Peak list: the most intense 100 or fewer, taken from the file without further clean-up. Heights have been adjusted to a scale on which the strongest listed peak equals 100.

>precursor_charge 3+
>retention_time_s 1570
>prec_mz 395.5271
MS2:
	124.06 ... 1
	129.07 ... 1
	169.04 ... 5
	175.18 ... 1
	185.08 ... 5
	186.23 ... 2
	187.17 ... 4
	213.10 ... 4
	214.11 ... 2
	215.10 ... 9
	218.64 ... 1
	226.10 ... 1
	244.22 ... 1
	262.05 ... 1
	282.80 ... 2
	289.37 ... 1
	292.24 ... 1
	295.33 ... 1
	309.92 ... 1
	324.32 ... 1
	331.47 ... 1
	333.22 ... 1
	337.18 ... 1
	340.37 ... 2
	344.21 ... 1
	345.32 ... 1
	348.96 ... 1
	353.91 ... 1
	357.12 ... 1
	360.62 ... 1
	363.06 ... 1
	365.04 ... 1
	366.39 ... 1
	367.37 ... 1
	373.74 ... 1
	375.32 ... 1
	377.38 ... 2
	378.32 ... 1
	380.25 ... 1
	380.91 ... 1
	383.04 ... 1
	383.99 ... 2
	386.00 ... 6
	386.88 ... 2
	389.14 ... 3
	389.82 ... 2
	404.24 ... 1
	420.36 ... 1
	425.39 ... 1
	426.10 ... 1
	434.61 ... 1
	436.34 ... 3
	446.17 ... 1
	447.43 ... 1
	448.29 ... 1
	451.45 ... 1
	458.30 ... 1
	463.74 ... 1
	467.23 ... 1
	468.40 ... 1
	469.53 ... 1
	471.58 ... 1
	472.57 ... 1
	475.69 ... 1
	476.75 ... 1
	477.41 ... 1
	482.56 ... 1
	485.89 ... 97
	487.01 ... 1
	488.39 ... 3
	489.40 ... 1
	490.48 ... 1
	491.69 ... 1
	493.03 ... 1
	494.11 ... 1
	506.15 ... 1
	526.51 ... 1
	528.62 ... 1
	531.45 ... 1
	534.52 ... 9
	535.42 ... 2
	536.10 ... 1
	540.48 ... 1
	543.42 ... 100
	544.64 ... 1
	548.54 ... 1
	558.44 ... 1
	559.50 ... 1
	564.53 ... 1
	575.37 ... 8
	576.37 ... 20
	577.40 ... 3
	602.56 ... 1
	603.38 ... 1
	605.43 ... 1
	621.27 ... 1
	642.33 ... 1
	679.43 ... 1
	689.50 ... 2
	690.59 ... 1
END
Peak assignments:
y3 +FNR: 436.34
y7(2+): 485.89
y8(2+) +D: 543.42
b2 +VD: 215.10
y8-H2O(2+): 534.52
a2: 187.17
Leading candidate: VDYQDKFNR
Confidence: secure, 99%
Formula: C52H77N15O17
Error: -2.3 ppm
Bonds covered: 3 of 8
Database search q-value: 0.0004
Observed mass: 1183.559 Da

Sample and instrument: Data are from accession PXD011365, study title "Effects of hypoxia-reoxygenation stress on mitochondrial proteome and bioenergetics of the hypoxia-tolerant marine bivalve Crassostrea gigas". The sample was sourced from Magallana gigas. Cleaved with trypsin. Peptide fragmentation: CID. Fragments were measured at unit resolution, so match them within 0.5 m/z.